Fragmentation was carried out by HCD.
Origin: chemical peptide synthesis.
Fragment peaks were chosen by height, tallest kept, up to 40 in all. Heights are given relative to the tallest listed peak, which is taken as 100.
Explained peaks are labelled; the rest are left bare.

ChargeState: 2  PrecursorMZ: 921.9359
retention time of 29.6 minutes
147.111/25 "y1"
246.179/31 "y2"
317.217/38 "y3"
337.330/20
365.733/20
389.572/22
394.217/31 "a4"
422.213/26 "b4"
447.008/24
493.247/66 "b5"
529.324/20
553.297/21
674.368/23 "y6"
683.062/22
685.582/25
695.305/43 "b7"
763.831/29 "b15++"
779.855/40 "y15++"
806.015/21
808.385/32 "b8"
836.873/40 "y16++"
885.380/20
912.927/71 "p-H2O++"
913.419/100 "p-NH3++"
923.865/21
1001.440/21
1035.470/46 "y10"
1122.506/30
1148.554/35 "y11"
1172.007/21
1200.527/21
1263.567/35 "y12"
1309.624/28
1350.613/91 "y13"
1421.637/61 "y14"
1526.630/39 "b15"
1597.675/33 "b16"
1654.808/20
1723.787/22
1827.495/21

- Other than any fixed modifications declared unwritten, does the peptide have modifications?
  Yes, record carbamidomethylation on C9.

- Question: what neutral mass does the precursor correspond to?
  By the relation M = (m/z − 1.00728) × 2, M is 1841.857 Da.

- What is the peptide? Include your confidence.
  LGNHASDIC[Carbamidomethyl]GGSELDAVK
Match confidence: 99%

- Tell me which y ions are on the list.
  y1, y2, y3, y6, y10, y11, y12, y13, y14, y15 and y16.

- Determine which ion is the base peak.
  What appears at m/z 913.419 is p-NH3++, namely the whole peptide after loss of ammonia.

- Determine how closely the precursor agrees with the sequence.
  The calculated value is m/z 921.9362, and the resulting error is -0.3 ppm.

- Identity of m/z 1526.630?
  m/z 1526.630 is assigned as b15, that is, the first 15 residues (LGNHASDICGGSELD), charge 1+.